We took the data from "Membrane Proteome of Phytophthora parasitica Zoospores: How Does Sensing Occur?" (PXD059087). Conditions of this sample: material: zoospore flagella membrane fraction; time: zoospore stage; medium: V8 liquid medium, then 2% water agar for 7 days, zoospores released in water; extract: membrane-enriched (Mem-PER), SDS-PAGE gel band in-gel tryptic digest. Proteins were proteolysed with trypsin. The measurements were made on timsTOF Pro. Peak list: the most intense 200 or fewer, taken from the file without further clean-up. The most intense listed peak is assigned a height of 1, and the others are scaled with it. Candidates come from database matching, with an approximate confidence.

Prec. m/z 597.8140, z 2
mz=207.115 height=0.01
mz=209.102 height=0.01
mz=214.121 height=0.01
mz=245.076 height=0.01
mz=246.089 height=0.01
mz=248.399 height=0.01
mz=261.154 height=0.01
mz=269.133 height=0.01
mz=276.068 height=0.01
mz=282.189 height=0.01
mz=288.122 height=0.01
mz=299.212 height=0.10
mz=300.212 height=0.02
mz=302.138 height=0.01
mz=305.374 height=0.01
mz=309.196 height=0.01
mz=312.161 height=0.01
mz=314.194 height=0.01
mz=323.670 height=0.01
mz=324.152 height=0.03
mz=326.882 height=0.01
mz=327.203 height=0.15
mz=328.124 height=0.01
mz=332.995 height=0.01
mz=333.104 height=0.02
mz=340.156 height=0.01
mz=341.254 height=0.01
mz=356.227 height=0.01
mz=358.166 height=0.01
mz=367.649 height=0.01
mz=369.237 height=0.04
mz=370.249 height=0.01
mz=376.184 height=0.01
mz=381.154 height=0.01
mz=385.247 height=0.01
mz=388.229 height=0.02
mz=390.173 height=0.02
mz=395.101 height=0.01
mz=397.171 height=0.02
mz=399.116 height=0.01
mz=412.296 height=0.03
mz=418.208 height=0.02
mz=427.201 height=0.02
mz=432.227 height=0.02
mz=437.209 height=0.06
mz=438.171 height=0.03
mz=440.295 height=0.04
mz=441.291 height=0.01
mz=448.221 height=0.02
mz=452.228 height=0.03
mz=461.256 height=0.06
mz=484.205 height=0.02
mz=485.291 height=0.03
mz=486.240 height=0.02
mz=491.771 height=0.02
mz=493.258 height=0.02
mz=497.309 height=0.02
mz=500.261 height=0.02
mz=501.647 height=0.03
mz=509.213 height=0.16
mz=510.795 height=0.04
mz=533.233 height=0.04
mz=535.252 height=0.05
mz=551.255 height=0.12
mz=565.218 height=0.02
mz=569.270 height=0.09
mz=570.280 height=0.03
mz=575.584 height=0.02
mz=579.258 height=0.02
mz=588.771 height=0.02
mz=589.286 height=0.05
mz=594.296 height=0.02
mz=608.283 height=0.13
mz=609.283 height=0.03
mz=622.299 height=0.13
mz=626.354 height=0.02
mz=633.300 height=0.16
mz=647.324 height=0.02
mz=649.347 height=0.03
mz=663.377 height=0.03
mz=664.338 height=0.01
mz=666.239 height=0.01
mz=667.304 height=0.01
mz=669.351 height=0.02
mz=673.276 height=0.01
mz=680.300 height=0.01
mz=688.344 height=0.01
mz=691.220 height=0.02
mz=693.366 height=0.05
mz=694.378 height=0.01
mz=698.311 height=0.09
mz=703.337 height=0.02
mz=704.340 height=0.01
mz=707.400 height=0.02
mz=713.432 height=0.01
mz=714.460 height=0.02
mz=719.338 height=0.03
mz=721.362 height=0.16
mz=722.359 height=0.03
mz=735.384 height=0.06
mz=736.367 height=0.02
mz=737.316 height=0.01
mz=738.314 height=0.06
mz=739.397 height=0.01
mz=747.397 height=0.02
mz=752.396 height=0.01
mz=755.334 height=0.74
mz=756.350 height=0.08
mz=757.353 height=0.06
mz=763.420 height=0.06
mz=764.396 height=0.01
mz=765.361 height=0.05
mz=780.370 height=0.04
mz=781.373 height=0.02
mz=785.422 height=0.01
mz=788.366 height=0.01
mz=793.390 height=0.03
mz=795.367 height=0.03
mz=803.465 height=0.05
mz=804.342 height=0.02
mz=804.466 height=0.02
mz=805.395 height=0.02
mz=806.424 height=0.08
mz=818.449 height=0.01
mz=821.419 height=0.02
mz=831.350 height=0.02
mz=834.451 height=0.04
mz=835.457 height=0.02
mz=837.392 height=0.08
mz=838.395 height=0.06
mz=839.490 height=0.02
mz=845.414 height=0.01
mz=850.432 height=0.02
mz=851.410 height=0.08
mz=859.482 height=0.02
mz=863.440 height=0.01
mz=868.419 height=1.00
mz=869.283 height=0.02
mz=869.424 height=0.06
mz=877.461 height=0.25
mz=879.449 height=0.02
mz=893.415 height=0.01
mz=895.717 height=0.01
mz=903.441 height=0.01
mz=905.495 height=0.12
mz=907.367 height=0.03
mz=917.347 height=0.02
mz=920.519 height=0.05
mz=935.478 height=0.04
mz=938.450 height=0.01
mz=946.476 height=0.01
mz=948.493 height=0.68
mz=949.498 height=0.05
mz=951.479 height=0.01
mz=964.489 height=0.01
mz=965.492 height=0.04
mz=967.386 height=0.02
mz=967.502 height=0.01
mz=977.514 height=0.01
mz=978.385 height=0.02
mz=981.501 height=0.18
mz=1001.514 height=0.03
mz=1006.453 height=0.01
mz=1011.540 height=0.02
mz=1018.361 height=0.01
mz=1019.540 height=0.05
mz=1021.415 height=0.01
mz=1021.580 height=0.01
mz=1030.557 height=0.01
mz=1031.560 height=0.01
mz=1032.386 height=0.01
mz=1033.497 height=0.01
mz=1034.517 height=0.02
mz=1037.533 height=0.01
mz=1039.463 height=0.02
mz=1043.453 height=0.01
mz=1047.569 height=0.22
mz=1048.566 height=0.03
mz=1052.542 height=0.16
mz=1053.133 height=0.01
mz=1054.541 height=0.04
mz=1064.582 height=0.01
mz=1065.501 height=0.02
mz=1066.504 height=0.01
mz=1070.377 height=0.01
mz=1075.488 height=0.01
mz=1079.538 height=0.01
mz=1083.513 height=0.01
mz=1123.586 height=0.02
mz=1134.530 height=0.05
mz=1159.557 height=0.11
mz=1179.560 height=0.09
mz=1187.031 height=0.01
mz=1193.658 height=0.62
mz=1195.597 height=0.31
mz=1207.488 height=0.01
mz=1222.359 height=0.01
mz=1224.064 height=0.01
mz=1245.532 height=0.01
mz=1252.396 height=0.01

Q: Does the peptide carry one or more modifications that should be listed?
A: No modifications to list.

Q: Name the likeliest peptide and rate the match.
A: AAAILGEHNAVE (confidence 99%)

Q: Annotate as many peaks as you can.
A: 868.42 y8+, 755.33 y7+, 948.49 b10+, 877.46 b9+, 1047.57 b11+, 981.50 y9+, 1052.54 y10+, 327.20 b4+, 551.26 y5-H2O+, 698.31 y6+, 569.27 y5+, 869.42 y8+ iso1, 738.31 y7-NH3+, 763.42 b8+, 949.50 b10+ iso1, 440.30 b5+, 412.30 a5+, 1048.57 b11+ iso1, 1034.52 y10-H2O+, 497.31 b6+, 1123.59 y11+, 626.35 b7+, 737.32 y7-H2O+, 381.15 int. EHN, 309.20 b4-H2O+, 214.12 b3+, 680.30 y6-H2O+, 964.49 y9-NH3+

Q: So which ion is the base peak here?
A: The ion observed at m/z 868.419 is y8+. It represents the last 8 residues (LGEHNAVE), charge 1+.

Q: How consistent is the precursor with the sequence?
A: By calculation the m/z is 597.8093, which means an error of +7.9 ppm.